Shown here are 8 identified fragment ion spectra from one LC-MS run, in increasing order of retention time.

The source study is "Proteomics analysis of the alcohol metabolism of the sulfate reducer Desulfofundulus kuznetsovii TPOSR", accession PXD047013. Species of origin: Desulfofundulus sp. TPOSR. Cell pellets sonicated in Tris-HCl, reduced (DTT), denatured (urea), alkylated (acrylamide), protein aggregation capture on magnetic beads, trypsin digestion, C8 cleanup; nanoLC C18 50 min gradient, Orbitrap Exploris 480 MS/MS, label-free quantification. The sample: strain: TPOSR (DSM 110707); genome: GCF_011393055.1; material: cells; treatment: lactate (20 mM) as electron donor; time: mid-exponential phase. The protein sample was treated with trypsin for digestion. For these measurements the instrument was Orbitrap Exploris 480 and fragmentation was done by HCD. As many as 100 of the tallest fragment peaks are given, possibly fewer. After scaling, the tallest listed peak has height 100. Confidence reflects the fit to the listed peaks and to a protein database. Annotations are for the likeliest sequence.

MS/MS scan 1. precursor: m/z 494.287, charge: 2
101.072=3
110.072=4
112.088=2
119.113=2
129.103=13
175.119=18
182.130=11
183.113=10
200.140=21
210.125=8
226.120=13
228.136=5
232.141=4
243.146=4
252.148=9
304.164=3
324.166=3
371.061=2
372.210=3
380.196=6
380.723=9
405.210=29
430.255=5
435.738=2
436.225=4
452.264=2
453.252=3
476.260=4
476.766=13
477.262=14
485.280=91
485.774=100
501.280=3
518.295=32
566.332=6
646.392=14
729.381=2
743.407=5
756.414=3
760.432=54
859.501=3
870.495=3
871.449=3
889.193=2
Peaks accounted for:
ion	m/z
y_1 +R	175.119
y_2 +E	304.164
y_3 +T	405.210
y_4 +I	518.295
y_5 +K	646.392
y_6 +N	760.432
y_6++	380.723
y_7 +V	859.501
y_7++	430.255
b_2 +QV	228.136
y_6-NH3	743.407
y_6-NH3++	372.210
b_2-H2O	210.125
b_3-H2O	324.166
b_4-H2O	452.264
b_4-NH3	453.252
b_5-NH3	566.332
a_1	101.072
a_2	200.140
p-H2O++	485.280
p-NH3++	485.774
internal NK	243.146
immonium R-NH3	112.088
Shortlist:
- QVNKITER 0.99

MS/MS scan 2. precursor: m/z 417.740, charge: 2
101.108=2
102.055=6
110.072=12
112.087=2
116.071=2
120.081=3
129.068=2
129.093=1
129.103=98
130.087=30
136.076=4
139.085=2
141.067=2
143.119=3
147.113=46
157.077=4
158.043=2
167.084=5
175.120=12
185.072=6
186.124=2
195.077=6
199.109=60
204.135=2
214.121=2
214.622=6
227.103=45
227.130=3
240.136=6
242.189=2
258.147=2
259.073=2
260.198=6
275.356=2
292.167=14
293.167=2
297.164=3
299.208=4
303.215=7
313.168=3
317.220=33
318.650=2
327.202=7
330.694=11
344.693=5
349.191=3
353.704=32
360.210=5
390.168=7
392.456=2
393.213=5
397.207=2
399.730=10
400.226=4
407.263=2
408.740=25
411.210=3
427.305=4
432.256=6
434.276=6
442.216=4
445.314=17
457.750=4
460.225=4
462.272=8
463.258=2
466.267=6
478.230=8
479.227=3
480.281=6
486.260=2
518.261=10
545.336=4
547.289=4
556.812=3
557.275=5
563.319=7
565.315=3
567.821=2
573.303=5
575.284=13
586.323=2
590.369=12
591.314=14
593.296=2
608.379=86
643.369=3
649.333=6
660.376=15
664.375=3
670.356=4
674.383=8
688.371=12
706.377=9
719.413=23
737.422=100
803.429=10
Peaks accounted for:
ion	m/z
y_1 +K	147.113
y_2 +L	260.198
y_3 +G	317.220
y_4 +K	445.314
y_5 +Y	608.379
y_6 +E	737.422
b_2 +PE	227.103
b_3 +Y	390.168
b_4 +K	518.261
b_5 +G	575.284
b_6 +L	688.371
y_1-H2O	129.103
y_1-NH3	130.087
y_2-H2O	242.189
y_3-H2O	299.208
y_4-H2O	427.305
y_6-H2O	719.413
y_6-H2O++	360.210
b_5-H2O	557.275
b_6-H2O	670.356
a_2	199.109
a_5	547.289
a_6	660.376
p-H2O++	408.740
internal KG	186.124
internal YK	292.167
internal YKG	349.191
internal YKGL	462.272
internal EYKG	478.230
immonium K	101.108
immonium E	102.055
immonium Y	136.076
Shortlist:
- PEYKGLK 0.99

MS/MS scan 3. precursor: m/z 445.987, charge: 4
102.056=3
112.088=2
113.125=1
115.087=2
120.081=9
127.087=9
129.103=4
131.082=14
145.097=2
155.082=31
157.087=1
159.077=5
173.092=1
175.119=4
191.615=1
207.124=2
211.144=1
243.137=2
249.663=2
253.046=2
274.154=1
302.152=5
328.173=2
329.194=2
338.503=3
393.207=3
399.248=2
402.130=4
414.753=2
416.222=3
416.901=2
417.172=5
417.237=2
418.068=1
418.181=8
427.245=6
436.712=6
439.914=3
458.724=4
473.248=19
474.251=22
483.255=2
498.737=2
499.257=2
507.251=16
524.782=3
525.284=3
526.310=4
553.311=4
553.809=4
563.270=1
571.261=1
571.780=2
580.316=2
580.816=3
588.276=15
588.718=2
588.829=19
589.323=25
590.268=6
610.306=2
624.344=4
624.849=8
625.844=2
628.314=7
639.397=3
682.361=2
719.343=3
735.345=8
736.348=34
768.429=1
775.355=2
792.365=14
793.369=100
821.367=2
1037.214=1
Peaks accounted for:
ion	m/z
y_1 +R	175.119
y_6++	393.207
y_7++ +M	458.724
y_8++ +P	507.251
y_8+++	338.503
y_9++ +E	571.780
y_10++ +L	628.314
b_3 +GRN	328.173
b_4 +V	427.245
b_5 +V	526.310
b_6 +L	639.397
b_7 +E	768.429
y_8-NH3++	498.737
a_4	399.248
immonium E	102.056
immonium R-NH3	112.088
Shortlist:
- GRNVVLEPMTSHERR 0.90

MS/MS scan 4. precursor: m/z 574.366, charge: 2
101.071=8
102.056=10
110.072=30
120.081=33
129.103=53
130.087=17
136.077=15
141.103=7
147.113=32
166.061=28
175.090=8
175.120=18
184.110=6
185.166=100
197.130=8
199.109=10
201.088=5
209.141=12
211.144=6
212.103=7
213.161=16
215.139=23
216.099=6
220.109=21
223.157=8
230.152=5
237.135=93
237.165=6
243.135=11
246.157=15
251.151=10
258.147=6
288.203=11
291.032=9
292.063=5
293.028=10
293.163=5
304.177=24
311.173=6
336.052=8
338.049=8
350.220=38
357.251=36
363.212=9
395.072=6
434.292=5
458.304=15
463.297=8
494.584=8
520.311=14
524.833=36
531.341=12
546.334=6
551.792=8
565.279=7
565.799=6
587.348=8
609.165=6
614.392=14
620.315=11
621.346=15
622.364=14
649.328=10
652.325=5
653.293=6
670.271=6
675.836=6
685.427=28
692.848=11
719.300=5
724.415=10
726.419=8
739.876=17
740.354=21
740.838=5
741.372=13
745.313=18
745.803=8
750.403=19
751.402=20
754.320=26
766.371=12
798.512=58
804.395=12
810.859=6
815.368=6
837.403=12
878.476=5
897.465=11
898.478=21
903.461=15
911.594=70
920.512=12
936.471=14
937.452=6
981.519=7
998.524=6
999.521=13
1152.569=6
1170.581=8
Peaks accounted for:
ion	m/z
y_1 +K	147.113
y_3 +PL	357.251
y_4 +T	458.304
y_6 +GV	614.392
y_7 +A	685.427
y_8 +L	798.512
y_9 +I	911.594
y_10++ +H	524.833
b_2 +VH	237.135
b_3 +I	350.220
y_1-H2O	129.103
y_1-NH3	130.087
a_2	209.141
internal GVT	258.147
immonium H	110.072
Shortlist:
- VHILAGVTPLK 0.99

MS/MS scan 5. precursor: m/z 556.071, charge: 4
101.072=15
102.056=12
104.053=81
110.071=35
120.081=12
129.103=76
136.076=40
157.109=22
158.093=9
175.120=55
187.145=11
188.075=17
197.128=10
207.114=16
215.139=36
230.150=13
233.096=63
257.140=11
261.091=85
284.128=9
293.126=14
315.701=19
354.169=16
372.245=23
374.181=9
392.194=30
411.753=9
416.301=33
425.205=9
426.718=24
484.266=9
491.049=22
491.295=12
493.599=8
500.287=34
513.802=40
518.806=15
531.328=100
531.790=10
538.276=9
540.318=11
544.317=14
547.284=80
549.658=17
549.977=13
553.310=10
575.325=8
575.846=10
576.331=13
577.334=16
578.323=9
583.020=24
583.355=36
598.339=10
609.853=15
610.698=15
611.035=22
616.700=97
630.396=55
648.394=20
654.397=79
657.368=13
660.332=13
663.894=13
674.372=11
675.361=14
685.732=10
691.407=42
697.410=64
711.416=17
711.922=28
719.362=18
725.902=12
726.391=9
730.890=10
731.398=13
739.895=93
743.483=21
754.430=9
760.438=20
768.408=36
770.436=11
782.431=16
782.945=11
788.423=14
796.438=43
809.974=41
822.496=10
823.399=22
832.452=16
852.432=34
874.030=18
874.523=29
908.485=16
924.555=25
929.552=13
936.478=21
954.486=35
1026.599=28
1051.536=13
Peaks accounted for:
ion	m/z
y_1 +R	175.120
y_3 +KL	416.301
y_4 +D	531.328
y_5 +V	630.396
y_5++	315.701
y_6 +L	743.483
y_6++	372.245
y_8 +GE	929.552
y_9 +P	1026.599
y_9++	513.802
y_13++	760.438
y_14++ +V	809.974
y_14+++	540.318
y_15++ +K	874.030
y_15+++	583.020
y_16++ +T	924.555
y_16+++	616.700
y_17+++ +I	654.397
y_17++++	491.049
y_18+++ +E	697.410
b_2 +ME	261.091
b_3 +I	374.181
b_10++	598.339
b_13++ +PGE	739.895
b_13+++	493.599
b_14++ +L	796.438
y_1-H2O	157.109
y_1-NH3	158.093
b_13-H2O++	730.890
a_2	233.096
internal IT-CO	187.145
internal IT-H2O	197.128
internal IT	215.139
internal TK	230.150
internal PGE	284.128
immonium E	102.056
immonium M	104.053
immonium H	110.071
y_15+++ isotope	583.355
Shortlist:
- MEITKVVRHTPGELVDKLR 0.99

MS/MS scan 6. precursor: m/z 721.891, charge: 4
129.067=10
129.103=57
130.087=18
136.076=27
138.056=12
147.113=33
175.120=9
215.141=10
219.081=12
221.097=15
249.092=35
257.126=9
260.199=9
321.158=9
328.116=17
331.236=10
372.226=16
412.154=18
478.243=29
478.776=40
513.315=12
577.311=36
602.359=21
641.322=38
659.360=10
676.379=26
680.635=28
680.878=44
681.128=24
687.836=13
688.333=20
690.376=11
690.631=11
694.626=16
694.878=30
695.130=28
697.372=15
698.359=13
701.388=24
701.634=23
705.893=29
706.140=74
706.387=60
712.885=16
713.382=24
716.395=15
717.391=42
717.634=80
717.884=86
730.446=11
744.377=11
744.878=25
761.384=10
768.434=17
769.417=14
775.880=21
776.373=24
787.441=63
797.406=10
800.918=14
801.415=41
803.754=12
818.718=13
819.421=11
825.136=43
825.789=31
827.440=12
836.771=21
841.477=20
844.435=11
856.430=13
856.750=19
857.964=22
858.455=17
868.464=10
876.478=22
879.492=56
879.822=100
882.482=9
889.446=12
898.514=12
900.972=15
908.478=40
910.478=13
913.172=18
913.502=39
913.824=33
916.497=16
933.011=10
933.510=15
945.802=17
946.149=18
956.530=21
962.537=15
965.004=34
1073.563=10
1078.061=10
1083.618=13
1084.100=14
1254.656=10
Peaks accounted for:
ion	m/z
y_1 +K	147.113
y_2 +I	260.199
y_3 +A	331.236
y_6 +AAE	602.359
y_7 +K	730.446
y_9++ +PE	478.776
y_15++	841.477
y_17++ +EI	962.537
y_20++ +GGK	1083.618
y_21+++ +H	768.434
y_22+++ +G	787.441
y_23+++ +I	825.136
y_24+++ +Y	879.492
y_25+++ +T	913.172
b_2 +M(+15.99)T	249.092
b_3 +Y	412.154
b_9+++	321.158
b_17++	965.004
b_19++ +PE	1078.061
y_1-H2O	129.103
y_1-NH3	130.087
a_2	221.097
p-CH4SO++++	705.893
p-H2O++++	717.391
p-NH3++++	717.634
immonium Y	136.076
p-CH4SO++++ isotope	706.140
p-CH4SO++++ 2nd isotope	706.387
p-NH3++++ isotope	717.884
y_24+++ isotope	879.822
y_25+++ isotope	913.502
Shortlist:
- M(+15.99)TYIGHGGKEIVERVLEPEKAAEAIK 0.99

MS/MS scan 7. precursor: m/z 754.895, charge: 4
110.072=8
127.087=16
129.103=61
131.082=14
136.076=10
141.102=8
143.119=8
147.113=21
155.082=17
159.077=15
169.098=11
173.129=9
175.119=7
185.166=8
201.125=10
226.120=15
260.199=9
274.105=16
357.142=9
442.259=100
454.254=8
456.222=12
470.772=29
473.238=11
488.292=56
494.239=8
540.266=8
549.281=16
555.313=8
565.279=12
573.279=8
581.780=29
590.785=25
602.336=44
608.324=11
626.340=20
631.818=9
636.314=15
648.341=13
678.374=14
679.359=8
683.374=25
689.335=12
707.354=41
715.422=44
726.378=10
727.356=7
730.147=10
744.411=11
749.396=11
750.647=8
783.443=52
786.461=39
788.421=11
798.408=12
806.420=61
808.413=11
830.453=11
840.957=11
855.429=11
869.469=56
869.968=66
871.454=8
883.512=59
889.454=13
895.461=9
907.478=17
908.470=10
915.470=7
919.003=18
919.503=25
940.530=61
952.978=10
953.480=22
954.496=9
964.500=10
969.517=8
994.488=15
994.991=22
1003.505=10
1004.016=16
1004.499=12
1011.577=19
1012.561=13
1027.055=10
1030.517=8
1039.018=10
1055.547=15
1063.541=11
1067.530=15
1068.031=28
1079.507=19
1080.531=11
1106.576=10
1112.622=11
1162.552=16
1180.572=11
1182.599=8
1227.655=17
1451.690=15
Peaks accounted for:
ion	m/z
y_1 +K	147.113
y_2 +I	260.199
y_4 +PM	488.292
y_5 +N	602.336
y_6 +I	715.422
y_7 +A	786.461
y_8 +P	883.512
y_8++	442.259
y_9 +G	940.530
y_9++	470.772
y_10 +A	1011.577
y_11 +T	1112.622
y_12 +D	1227.655
y_13++ +K	678.374
y_15++ +PL	783.443
y_16++ +D	840.957
y_17++ +G	869.469
y_18++ +V	919.003
y_19++ +T	969.517
y_20++ +D	1027.055
y_21++ +G	1055.547
b_2 +GT	159.077
b_5 +PTH	494.239
b_6 +A	565.279
b_7 +A	636.314
b_8 +A	707.354
b_9 +V	806.420
b_10 +T	907.478
b_11 +G	964.500
b_12 +D	1079.507
b_12++	540.266
b_13 +T	1180.572
b_13++	590.785
b_16 +VGD	1451.690
b_19++ +PLK	895.461
b_20++ +D	952.978
b_21++ +T	1003.505
b_22++ +A	1039.018
b_23++ +G	1067.530
y_1-H2O	129.103
y_24-NH3++	1182.599
b_8-H2O	689.335
b_9-H2O	788.421
b_10-H2O	889.454
b_13-H2O	1162.552
b_13-H2O++	581.780
b_21-H2O++	994.488
b_21-NH3++	994.991
b_22-NH3++	1030.517
a_2	131.082
a_8	679.359
p-NH3++++	750.647
internal GP-CO	127.087
internal PA-CO	141.102
internal GP	155.082
internal PA	169.098
internal VT-CO	173.129
internal VT	201.125
internal AGP	226.120
internal TGD	274.105
internal PTHAAA	549.281
immonium H	110.072
y_17++ isotope	869.968
y_18++ isotope	919.503
b_20++ isotope	953.480
b_21++ isotope	1004.016
b_23++ isotope	1068.031
Shortlist:
- GTPTHAAAVTGDTVGDPLKDTAGPAINPMIK 0.99

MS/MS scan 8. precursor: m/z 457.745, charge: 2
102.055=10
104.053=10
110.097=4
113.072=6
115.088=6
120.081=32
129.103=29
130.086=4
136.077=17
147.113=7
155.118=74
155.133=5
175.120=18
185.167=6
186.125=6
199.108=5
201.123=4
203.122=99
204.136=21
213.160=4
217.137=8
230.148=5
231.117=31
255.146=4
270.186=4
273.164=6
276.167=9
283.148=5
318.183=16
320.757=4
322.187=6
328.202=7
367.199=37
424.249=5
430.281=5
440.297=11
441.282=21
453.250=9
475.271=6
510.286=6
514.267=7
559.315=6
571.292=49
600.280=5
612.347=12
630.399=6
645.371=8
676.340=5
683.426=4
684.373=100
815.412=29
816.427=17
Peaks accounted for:
ion	m/z
y_1 +K	147.113
y_2 +G	204.136
y_3 +Y	367.199
y_4 +F	514.267
y_5 +G	571.292
y_6 +L	684.373
y_7 +M	815.412
b_2 +VM	231.117
y_1-H2O	129.103
y_1-NH3	130.086
y_2-H2O	186.125
a_2	203.122
internal LGF	318.183
immonium M	104.053
immonium F	120.081
immonium Y	136.077
Shortlist:
- VMLGFYGK 0.99